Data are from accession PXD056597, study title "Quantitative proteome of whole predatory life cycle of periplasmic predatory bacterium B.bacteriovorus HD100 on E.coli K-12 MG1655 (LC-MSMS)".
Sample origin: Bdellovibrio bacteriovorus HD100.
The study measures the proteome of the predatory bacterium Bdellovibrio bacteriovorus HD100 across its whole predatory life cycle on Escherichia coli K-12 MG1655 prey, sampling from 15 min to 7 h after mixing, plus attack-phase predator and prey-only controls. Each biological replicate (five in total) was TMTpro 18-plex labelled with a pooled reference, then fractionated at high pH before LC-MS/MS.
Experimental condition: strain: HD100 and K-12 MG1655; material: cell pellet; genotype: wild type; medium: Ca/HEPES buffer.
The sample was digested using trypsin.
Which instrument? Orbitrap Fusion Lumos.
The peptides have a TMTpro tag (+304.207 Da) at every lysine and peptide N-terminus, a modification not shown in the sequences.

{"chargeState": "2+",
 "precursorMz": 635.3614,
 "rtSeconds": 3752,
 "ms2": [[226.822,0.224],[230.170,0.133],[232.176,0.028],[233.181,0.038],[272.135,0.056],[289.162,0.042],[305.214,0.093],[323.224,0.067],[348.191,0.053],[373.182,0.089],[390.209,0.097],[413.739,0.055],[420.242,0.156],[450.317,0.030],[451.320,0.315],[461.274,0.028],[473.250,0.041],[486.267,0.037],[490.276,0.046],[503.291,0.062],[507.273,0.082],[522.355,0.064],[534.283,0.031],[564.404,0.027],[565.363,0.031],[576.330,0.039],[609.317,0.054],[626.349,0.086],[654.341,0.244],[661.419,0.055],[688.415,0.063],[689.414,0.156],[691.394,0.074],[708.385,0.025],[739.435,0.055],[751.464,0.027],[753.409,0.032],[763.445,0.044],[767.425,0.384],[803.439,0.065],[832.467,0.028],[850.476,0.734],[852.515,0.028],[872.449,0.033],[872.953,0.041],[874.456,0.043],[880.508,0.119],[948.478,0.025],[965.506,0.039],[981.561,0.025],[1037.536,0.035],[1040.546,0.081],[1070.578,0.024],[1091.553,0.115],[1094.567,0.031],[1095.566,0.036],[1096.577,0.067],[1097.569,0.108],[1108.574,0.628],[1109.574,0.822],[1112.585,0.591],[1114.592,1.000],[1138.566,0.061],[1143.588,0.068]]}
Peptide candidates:
1) DSFLITGGR: 0.99
PTMs: only the fixed ones
Elemental formula: C50[13C]7H93N13[15N]2O17
Mass error: +2.6 ppm
Bond coverage: 6 of 8
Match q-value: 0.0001
Residues the ladder does not order: G7-R9
Identified fragments: [(850.476, "y8"), (767.425, "b4"), (654.341, "b3"), (420.242, "b1"), (880.508, "b5"), (390.209, "y4"), (305.214, "intact tag"), (373.182, "y4-NH3"), (626.349, "precursor-H2O++"), (507.273, "b2"), (503.291, "y5"), (272.135, "y3-NH3"), (739.435, "a4"), (348.191, "int. SFL"), (763.445, "y7"), (289.162, "y3"), (486.267, "y5-NH3"), (832.467, "y8-H2O"), (852.515, "a5"), (461.274, "int. SFLI"), (981.561, "b6")]